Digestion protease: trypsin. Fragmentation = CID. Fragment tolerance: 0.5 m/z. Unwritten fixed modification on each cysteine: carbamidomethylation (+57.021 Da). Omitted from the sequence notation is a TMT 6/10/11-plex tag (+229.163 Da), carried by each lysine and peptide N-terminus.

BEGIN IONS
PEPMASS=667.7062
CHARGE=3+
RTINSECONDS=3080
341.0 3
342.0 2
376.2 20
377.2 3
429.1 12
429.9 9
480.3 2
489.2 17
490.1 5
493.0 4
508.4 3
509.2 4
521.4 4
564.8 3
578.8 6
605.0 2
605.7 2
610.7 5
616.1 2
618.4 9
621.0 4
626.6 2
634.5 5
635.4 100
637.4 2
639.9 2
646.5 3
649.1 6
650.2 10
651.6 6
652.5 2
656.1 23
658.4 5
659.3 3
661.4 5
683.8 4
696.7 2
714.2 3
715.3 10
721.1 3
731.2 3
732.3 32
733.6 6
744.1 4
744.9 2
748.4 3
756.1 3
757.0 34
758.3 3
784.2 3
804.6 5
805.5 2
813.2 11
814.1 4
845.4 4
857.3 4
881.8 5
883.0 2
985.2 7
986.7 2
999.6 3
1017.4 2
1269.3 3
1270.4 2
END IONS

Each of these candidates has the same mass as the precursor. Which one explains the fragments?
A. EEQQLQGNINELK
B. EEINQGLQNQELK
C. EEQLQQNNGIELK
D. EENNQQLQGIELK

Choice A, EEQQLQGNINELK.

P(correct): 0.99
Assignments: 376.2 -> y1, 377.2 -> y1 isotope, 429.1 -> b5++, 489.2 -> y2, 490.1 -> y2 isotope, 578.8 -> b8++, 616.1 -> b3, 618.4 -> y3, 635.4 -> b9++, 715.3 -> y4-NH3, 732.3 -> y4, 744.1 -> b4, 744.9 -> b4 isotope, 757.0 -> b11++, 845.4 -> y5, 857.3 -> b5, 985.2 -> b6